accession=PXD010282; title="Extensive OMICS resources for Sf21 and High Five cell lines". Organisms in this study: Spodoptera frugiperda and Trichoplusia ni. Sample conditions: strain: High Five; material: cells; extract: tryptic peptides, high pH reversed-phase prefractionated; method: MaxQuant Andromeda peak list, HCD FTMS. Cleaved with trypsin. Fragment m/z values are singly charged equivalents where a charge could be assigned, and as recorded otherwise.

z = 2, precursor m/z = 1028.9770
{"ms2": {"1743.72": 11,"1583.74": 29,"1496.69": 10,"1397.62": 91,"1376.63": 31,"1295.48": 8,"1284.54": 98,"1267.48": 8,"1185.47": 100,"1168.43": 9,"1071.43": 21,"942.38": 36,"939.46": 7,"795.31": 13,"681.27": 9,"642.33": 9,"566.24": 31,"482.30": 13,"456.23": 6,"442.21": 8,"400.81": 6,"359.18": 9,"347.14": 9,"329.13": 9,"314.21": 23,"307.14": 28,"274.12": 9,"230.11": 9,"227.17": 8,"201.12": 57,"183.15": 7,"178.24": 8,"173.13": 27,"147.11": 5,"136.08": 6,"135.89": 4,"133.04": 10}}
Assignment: SLLC(cam)SVLVNEFNDC(cam)VC(cam)K
Reliability: firm, 99%
Error: -1.6 ppm | Share of listed intensity explained: 82% | Bonds covered: 14 of 16 | Precursor neutral mass: 2055.939 Da | Residues whose order the peaks leave open: S1-L2, C14-V15
Fragment ions:
y9: 1185.47
y10: 1284.54
y11: 1397.62
b2: 201.12
y7: 942.38
y4: 566.24
y13: 1583.74
y2: 307.14
a2: 173.13
b3: 314.21
y8: 1071.43
y6: 795.31
y12: 1496.69
imm(C(cam)): 133.04
internal C(cam)SV-H2O: 329.13
y5: 681.27
y9-NH3: 1168.43
internal C(cam)SV: 347.14
b6-H2O: 642.33
internal LL: 227.17
b4-H2O: 456.23
y1: 147.11